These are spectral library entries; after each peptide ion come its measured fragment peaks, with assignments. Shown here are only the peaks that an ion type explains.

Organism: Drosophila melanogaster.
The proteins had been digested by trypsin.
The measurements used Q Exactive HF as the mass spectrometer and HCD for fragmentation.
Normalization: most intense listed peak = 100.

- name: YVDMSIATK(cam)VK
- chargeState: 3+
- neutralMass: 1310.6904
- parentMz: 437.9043
# Ion m/z	norm. int.	Ion
803.500	16	y_7
785.483	2	y_7-18
716.467	8	y_6
603.383	38	y_5
585.373	6	y_5-18
532.346	18	y_4
457.277	6	int(ATK(cam)V)
431.298	10	y_3
386.241	6	int(TK(cam)V)
378.167	14	b_3
358.210	5	int(ATK(cam))
340.197	2	int(ATK(cam)-18)
334.107	10	int(DMS)
316.097	14	int(DMS-18)
287.172	5	int(TK(cam))
263.140	9	b_2
247.076	10	int(DM)
246.180	3	y_2
235.144	47	a_2
219.080	25	int(MS)
215.103	5	int(VD)
201.124	2	int(SI)
173.128	9	int(SI-28)
147.113	8	y_1
136.076	100	Y immonium
130.087	2	y_1-17
129.102	6	y_1-18
104.053	7	M immonium
$$$$
Conf.: 0.90

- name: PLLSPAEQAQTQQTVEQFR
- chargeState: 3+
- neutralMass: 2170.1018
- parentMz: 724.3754
# Ion m/z	norm. int.	Ion
1136.561	56	y_9
907.472	100	b_9
890.439	35	y_7-17
836.447	14	b_8
779.410	97	y_6
708.393	16	b_7
678.356	56	y_5
579.288	51	y_4
450.245	40	y_3
426.201	14	int(PAEQ)
411.259	42	b_4
393.249	15	b_4-18
324.226	18	b_3
298.176	16	int(LSP)
298.140	12	int(PAE)
211.144	54	b_2
201.123	14	int(LS)
185.093	12	int(SP)
183.150	57	a_2
175.119	42	y_1
173.128	16	int(LS-28)
167.081	8	int(SP-18)
$$$$
Conf.: 0.99

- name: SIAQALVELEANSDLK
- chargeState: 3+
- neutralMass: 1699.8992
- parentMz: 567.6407
# Ion m/z	norm. int.	Ion
1018.503	10	y_9
889.466	37	y_8
776.380	66	y_7
758.359	11	y_7-18
647.335	67	y_6
576.298	27	y_5
471.254	29	b_5
462.254	12	y_4
453.245	15	b_5-18
384.221	7	int(IAQA)
271.140	32	int(AQA)
260.196	33	y_2
201.123	40	b_2
173.128	100	a_2
147.112	8	y_1
129.102	11	y_1-18
$$$$
Conf.: 0.99